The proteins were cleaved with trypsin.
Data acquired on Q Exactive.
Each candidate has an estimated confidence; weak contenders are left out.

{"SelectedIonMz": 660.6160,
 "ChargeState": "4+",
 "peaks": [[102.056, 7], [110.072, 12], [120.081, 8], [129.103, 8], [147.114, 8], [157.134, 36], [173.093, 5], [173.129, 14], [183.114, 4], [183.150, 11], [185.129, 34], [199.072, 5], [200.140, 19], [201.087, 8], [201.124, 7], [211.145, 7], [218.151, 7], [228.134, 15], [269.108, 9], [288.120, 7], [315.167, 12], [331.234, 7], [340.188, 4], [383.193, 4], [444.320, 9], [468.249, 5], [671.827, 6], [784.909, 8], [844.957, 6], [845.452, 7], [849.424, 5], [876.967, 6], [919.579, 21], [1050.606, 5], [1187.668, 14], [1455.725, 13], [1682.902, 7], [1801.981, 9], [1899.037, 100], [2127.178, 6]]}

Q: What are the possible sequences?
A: LAESLNLPLEQIMHMPQHILLAK [0.99]

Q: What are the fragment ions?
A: 147.114: y1, 218.151: y2, 331.234: y3, 444.320: y4, 919.579: y8, 1050.606: y9, 1187.668: y10, 844.957: y14^2, 1801.981: y15, 1899.037: y16, 185.129: b2, 129.103: y1-H2O, 200.140: y2-H2O, 201.124: y2-NH3, 383.193: b4-H2O, 157.134: a2, 173.093: int(AE-CO), 183.150: int(LP-CO), 201.087: int(AE), 211.145: int(LP), 228.134: int(LN), 269.108: int(MH), 288.120: int(AES), 315.167: int(SLN), 340.188: int(PLE), 468.249: int(PLEQ), 102.056: imm(E), 110.072: imm(H), 845.452: y14^2 isotope